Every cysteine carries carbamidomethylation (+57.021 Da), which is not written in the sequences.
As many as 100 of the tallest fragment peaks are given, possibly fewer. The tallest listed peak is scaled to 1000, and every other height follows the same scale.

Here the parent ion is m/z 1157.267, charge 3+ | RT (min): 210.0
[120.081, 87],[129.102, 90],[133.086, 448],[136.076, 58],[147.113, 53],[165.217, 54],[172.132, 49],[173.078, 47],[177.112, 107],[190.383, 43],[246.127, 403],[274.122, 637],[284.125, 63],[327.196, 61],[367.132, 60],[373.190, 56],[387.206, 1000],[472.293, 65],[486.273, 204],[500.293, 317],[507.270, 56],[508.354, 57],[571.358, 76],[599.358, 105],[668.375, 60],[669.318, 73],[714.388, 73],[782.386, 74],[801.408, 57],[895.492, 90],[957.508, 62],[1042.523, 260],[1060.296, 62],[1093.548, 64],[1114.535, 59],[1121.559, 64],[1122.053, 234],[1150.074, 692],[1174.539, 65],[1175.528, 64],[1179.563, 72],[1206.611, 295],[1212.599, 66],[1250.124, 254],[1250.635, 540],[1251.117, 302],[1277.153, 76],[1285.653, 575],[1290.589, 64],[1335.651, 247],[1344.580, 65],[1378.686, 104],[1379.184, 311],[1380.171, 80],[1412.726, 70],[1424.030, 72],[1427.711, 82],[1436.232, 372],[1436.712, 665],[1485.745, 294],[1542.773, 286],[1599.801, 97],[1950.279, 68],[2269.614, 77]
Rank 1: CLLLVDSVASLGGTPLYMDRQGIDILYSGSQK [90%]
PTMs: only the fixed ones | Elemental formula: C152H249N39O49S2 | Theoretical neutral mass: 3468.7633 Da | Intensity explained: 61% | Backbone bonds with an ion: 15 of 31 | Protein match: Alanine--glyoxylate aminotransferase (AGXT, P21549) | Residues: 178-209
Fragment matches: {"y1-H2O": 129.102, "imm. Y": 136.076, "y1": 147.113, "a2": 246.127, "b2": 274.122, "b3": 387.206, "a4": 472.293, "b4": 500.293, "b5": 599.358, "y6": 669.318, "b6": 714.388, "b7": 801.408, "y8": 895.492, "y18 2+": 1042.523, "y20 2+": 1121.559, "y21 2+": 1150.074, "y22 2+": 1206.611, "y23 2+": 1250.124, "y23 2+ M+1": 1250.635, "y24-NH3 2+": 1277.153, "y24 2+": 1285.653, "y26 2+": 1378.686, "y26 2+ M+1": 1379.184, "y27-NH3 2+": 1427.711, "y27 2+": 1436.232, "y28 2+": 1485.745}

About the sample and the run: Taxon: Homo sapiens. Conditions of this sample: method: Q Exactive, LC-MS/MS. Proteins were cut into peptides with trypsin. The data were collected using HCD fragmentation.